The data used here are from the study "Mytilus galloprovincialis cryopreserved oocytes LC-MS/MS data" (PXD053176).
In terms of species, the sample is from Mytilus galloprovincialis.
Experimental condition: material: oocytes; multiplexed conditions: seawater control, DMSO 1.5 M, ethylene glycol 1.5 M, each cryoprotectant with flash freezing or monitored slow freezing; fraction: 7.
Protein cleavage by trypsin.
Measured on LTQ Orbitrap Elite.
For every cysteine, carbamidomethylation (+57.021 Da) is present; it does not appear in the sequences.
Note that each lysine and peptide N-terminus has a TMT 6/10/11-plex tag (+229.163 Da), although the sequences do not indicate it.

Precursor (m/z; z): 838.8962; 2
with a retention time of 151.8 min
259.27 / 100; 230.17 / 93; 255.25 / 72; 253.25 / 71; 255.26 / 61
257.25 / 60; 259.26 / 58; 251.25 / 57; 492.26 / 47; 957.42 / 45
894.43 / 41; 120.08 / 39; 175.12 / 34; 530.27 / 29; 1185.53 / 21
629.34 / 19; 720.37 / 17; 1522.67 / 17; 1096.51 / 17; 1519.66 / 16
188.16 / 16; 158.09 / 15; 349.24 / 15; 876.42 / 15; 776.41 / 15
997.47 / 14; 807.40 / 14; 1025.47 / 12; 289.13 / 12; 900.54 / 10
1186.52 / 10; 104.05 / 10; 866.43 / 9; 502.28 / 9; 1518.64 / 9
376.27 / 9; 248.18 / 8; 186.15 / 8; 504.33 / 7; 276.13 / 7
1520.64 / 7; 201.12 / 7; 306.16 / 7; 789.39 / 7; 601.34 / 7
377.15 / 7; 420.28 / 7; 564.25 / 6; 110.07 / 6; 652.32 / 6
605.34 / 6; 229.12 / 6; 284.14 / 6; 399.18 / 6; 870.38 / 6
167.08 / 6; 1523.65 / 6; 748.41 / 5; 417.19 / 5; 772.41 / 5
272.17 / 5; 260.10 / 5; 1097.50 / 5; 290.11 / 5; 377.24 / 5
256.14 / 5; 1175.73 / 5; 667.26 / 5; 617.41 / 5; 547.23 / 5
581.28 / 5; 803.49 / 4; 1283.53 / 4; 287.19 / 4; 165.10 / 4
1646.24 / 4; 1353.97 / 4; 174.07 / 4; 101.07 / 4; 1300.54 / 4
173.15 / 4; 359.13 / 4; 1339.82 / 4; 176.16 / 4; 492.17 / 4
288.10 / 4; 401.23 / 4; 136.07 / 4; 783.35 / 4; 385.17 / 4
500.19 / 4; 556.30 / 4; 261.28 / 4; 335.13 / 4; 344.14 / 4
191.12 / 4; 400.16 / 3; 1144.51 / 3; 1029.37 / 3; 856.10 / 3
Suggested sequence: FDIDSSMAFQMR
Conf.: 99%
Close rivals: none
PTMs: only the fixed ones
Formula: C70[13C]4H114N17[15N]O22S2
Share of listed intensity explained: 39%
Cleavages seen: 10 of 11
Source protein: Vitellogenin (MGAL_10B083961, A0A8B6F3S5)
Protein positions: 954-965
Organism: Mytilus galloprovincialis
Observed mass: 1675.778 Da
Order not shown by the fragments: F9-Q10
Assignments: 230.17 tag ion | 492.26 b2 | 957.42 y8 | 894.43 b6 | 120.08 imm(F) | 175.12 y1 | 1185.53 y10 | 720.37 b4 | 1096.51 b8 | 158.09 y1-NH3 | 349.24 a1 | 876.42 b6-H2O | 997.47 a7 | 807.40 b5 | 1025.47 b7 | 289.13 y2-NH3 | 104.05 imm(M) | 866.43 a6 | 306.16 y2 | 789.39 b5-H2O | 377.15 internal SSMA | 564.25 y4-NH3 | 652.32 y5 | 605.34 b3 | 870.38 y7 | 417.19 y3-NH3 | 290.11 internal SMA | 377.24 b1 | 581.28 y4 | 1283.53 y11-NH3 | 101.07 imm(Q) | 1300.54 y11 | 783.35 y6 | 344.14 internal DID
Likely co-fragmented peptide: GNEVFPWLQK, 2+, precursor 838.48. Ions: 376.27 y1 | 401.23 b2 | 504.33 y2 | 530.27 b3 | 617.41 y3 | 629.34 b4 | 776.41 b5 | 803.49 y4 | 900.54 y5